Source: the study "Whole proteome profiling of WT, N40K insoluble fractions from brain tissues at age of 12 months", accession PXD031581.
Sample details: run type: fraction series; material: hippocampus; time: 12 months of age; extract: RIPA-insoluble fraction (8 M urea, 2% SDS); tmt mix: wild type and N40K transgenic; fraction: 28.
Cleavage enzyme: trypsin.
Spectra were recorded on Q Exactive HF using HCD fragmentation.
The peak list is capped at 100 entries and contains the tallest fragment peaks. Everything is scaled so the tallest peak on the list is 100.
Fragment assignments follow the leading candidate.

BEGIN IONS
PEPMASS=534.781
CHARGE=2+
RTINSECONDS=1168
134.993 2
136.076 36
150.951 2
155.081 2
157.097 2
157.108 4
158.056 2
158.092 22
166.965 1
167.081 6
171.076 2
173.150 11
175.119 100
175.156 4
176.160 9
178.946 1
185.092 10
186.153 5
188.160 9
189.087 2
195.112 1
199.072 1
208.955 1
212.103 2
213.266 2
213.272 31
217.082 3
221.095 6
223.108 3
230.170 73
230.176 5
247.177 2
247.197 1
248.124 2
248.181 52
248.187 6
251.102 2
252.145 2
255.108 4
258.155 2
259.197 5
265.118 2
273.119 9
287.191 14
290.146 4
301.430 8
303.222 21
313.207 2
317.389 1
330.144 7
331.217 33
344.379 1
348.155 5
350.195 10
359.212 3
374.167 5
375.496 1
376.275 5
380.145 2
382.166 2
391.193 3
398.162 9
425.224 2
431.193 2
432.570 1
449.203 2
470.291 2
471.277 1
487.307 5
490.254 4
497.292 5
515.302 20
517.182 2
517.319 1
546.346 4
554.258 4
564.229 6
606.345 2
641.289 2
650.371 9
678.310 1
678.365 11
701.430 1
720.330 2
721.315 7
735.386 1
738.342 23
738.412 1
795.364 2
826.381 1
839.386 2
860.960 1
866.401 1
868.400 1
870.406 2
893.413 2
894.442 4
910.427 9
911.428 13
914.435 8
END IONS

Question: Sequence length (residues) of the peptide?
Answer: Its length is 7 residues.

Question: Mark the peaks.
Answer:
136.076,Imm-Y
157.097,PS-CO internal
157.108,y1-H2O+
158.092,y1-NH3+
167.081,PS-H2O internal
175.119,y1+
185.092,PS internal
189.087,TD-CO internal
199.072,TD-H2O internal
217.082,TD internal
223.108,SY-CO internal
230.170,tag ion
251.102,SY internal
265.118,YT internal
273.119,y2-NH3+
290.146,y2+
303.222,a1+
330.144,PSY-H2O internal
331.217,b1+
348.155,PSY internal
374.167,y3-NH3+
380.145,YTD internal
391.193,y3+
449.203,PSYT internal
487.307,a3+
497.292,b3-H2O+
515.302,b3+
554.258,y4+
564.229,PSYTD internal
641.289,y5+
650.371,a4+
678.365,b4+
720.330,y6-H2O+
721.315,y6-NH3+
738.342,y6+
894.442,b6+

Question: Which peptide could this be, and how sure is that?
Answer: [TMT6plex]-TPSYTDR
Match confidence: 0.99

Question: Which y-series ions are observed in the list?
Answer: y1, y2, y3, y4, y5 and y6.